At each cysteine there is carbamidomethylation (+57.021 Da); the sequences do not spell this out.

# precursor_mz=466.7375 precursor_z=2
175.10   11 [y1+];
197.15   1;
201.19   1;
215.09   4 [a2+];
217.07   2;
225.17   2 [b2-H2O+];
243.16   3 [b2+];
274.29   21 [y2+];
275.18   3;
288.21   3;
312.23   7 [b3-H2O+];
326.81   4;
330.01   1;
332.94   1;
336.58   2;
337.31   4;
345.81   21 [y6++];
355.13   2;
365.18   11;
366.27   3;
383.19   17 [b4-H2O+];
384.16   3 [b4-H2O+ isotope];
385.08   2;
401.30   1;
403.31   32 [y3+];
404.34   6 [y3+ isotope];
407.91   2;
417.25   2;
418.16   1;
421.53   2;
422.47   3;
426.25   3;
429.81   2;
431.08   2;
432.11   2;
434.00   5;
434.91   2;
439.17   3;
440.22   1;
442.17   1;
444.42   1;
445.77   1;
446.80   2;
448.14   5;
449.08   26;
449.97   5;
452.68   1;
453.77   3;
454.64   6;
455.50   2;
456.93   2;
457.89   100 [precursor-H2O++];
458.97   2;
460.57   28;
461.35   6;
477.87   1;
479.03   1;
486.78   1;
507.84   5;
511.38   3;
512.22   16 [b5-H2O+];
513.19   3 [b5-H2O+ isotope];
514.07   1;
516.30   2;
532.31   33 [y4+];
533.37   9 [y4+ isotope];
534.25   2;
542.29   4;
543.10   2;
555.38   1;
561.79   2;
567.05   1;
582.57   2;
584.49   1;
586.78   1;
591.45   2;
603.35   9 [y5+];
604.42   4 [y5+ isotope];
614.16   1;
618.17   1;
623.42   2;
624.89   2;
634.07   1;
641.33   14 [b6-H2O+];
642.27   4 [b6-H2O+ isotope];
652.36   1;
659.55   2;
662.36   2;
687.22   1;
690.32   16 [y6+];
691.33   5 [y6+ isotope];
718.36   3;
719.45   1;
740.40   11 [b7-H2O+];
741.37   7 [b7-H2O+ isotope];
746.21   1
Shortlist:
  ELSAEEVR [99%]
Modified residues: none; Elemental formula: C38H65N11O16; Monoisotopic mass: 931.4611 Da; Precursor mass error: -0.7 ppm; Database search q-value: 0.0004; Observed mass: 931.460 Da; Stretches of unproven order: E1-L2

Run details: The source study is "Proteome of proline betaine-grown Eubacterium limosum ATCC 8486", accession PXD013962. Organism(s): Eubacterium limosum. The sample: strain: ATCC 8486; material: cells; medium: defined medium with 50 mM proline betaine; treatment: growth substrate proline betaine. Cleaved with trypsin. Spectra were acquired on Orbitrap Fusion. Low-resolution MS/MS; allow 0.5 m/z on fragment masses.